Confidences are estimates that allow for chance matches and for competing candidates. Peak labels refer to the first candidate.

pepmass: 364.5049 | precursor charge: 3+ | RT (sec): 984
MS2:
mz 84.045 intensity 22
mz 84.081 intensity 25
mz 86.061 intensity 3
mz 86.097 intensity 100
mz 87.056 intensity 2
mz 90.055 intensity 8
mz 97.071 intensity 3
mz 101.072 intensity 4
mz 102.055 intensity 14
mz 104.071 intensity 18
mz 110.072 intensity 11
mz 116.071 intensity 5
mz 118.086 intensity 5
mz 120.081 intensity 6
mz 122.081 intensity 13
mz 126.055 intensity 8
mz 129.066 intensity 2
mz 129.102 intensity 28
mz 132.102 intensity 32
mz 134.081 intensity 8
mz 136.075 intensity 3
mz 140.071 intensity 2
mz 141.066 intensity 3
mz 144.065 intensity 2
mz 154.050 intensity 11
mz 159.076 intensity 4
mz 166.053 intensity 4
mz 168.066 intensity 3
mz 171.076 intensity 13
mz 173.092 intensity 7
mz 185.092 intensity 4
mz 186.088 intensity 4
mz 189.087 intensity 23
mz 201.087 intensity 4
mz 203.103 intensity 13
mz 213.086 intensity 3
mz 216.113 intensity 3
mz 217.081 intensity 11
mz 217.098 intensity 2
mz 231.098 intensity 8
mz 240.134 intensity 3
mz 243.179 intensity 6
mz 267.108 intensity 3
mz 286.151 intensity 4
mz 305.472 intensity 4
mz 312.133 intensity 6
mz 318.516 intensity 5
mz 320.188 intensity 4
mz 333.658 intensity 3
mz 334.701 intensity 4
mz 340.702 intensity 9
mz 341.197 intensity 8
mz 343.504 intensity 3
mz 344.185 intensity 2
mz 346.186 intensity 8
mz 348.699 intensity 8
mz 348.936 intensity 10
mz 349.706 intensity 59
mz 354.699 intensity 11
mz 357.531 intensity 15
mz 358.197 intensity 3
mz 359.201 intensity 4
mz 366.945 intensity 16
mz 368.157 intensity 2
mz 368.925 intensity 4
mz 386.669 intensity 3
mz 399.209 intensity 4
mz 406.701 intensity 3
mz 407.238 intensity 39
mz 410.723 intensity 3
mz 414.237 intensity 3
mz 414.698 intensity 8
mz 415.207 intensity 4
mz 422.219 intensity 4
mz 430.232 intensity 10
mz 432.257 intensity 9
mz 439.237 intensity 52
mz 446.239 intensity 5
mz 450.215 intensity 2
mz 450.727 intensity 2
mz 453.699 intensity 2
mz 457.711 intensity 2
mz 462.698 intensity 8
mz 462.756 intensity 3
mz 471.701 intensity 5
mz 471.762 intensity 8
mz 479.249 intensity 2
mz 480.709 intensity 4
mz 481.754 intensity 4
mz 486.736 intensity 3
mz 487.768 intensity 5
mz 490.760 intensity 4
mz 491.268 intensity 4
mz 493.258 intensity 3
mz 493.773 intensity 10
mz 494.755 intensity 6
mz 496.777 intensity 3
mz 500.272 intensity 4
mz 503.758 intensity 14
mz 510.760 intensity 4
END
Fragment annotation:
* 132.102 = y(1)
* 231.098 = b(2)
* 368.157 = b(3)
* 386.669 = b(6)^2
* 480.709 = b(8)^2
* 213.086 = b(2)-18
* 471.701 = b(8)-18^2
* 203.103 = a(2)
* 84.045 = Imm-E-18
* 84.081 = Imm-K-17
* 86.097 = Imm-L/I
* 102.055 = Imm-E
* 110.072 = Imm-H
Rank 1: TEHM[Oxidation]KESTL - 70%

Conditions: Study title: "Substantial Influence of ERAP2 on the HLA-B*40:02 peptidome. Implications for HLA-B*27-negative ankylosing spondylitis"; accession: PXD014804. The sample material stems from Homo sapiens. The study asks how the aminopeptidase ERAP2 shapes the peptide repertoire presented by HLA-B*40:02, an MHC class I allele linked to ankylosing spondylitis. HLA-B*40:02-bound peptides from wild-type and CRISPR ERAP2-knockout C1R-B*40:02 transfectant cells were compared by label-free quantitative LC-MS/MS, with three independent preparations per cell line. The sample: strain: HMy2.C1R transfected with HLA-B*40:02; material: B lymphoblastoid cells; extract: HLA class I-bound peptides (W6/32 immunoaffinity, acid elution). Sample preparation did not include digestion with a protease. Data were collected with HCD fragmentation on Q Exactive.